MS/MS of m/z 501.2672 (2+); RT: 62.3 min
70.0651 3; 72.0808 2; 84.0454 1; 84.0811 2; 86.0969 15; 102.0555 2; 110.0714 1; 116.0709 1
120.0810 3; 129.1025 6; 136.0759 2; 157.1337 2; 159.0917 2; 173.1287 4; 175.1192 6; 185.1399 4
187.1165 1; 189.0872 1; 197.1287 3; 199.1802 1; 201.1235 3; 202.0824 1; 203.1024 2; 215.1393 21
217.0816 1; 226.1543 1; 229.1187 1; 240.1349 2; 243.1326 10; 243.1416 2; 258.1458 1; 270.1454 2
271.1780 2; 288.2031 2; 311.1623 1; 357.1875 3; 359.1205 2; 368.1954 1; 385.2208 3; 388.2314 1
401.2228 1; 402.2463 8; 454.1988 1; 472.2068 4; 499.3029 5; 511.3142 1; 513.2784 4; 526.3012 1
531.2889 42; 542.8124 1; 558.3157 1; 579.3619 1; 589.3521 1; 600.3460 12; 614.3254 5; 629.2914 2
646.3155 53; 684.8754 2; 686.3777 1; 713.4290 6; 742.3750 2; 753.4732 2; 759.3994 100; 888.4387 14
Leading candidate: LELDENLR
Certainty: 0.99
Mods: none; Chemical formula: C42H72N12O16; Precursor mass error: +0.9 ppm; Bonds covered: 7 of 7; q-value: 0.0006; Specificity: one end was not made by the enzyme; Order taken from the database: none
Peak assignments:
759.3994	y6
646.3155	y5
531.2889	y4
215.1393	a2
86.0969	imm L/I
888.4387	y7
243.1326	b2
402.2463	y3
175.1192	y1
472.2068	LDEN internal
513.2784	y4-H2O
385.2208	y3-NH3
201.1235	LD-CO internal
288.2031	y2
629.2914	y5-NH3
102.0555	imm E
359.1205	DEN internal
271.1780	y2-NH3
742.3750	y6-NH3
229.1187	LD internal
84.0454	imm E-H2O

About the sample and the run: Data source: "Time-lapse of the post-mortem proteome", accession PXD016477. The sample under study is from Mus musculus. This study follows the proteome of the mouse mandible (dentary) through post-mortem time to see which cellular pathways persist or change after death. Dentaries from adult male mice kept at 21 °C after death were collected at 1, 3, 6, 24, 96, 168 and 720 h post-mortem, with three or four dentaries per time point, and compared by label-free spectral counting. The protease here was trypsin. MS used: Q Exactive.